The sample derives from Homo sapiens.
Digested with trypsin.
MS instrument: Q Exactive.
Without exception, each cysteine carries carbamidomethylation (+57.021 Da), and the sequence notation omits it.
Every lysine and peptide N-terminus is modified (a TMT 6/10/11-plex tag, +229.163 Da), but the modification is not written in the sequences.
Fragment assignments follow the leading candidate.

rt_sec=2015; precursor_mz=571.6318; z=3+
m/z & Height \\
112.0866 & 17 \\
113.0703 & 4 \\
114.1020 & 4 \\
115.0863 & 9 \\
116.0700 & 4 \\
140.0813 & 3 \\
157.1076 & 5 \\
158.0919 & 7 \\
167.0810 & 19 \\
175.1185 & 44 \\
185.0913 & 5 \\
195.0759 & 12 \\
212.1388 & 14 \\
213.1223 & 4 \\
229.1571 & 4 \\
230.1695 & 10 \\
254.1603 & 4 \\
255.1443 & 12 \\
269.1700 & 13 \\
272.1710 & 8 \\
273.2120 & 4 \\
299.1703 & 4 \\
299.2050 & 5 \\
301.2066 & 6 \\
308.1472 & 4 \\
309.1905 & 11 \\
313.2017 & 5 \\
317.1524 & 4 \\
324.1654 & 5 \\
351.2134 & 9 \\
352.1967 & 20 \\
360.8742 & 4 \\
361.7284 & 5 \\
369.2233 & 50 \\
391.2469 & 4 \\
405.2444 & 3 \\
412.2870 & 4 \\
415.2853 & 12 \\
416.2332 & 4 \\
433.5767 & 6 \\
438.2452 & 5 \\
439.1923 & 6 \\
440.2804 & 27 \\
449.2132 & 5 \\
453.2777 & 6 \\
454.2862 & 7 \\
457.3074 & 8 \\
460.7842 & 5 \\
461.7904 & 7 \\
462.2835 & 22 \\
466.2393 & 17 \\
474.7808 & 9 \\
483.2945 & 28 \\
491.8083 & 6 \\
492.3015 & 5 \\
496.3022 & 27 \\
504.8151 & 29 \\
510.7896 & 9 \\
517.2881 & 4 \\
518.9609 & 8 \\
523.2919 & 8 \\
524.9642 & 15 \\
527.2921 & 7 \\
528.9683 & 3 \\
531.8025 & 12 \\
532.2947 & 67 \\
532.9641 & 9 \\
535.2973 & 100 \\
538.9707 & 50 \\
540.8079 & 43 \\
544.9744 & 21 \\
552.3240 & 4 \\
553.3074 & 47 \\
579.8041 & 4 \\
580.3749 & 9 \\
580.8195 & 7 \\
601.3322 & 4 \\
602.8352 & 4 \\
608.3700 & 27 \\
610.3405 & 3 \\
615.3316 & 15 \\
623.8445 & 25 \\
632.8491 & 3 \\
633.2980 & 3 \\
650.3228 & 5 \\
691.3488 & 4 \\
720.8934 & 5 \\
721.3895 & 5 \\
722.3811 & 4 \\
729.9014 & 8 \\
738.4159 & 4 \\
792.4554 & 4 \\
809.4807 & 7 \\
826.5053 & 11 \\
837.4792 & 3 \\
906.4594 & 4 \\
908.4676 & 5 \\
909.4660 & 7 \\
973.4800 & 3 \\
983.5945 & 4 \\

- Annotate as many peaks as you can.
  112.0866 is immonium R-NH3, 157.1076 is y1-H2O+, 158.0919 is y1-NH3+, 167.0810 is internal PS-H2O, 175.1185 is y1+, 185.0913 is internal PS, 229.1571 is b2++, 230.1695 is cleaved tag, 254.1603 is y2-H2O+, 255.1443 is y2-NH3+, 269.1700 is b3-NH3++, 272.1710 is y2+, 273.2120 is a1+, 301.2066 is b1+, 313.2017 is b4++, 351.2134 is y3-H2O+, 352.1967 is y3-NH3+, 361.7284 is b5++, 369.2233 is y3+, 405.2444 is b6++, 438.2452 is y4-H3PO4+, 440.2804 is b2-NH3+, 457.3074 is b2+, 474.7808 is b7-NH3++, 483.2945 is b7++, 531.8025 is b8-H2O++, 532.2947 is b8-NH3++, 535.2973 is y5-H3PO4+, 538.9707 is precursor-H3PO4+++, 540.8079 is b8++, 579.8041 is y11-H3PO4++, 580.8195 is b9-NH3++, 608.3700 is b4-NH3+, 623.8445 is b10-H3PO4++, 650.3228 is y6-H3PO4+, 720.8934 is b12-H3PO4++, 721.3895 is b12-H3PO4++ M+1, 792.4554 is b6-NH3+, 809.4807 is b6+

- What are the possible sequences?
  ARPAPSRDPS(ph)PPR
Confidence in the match: firm
Competing matches: none found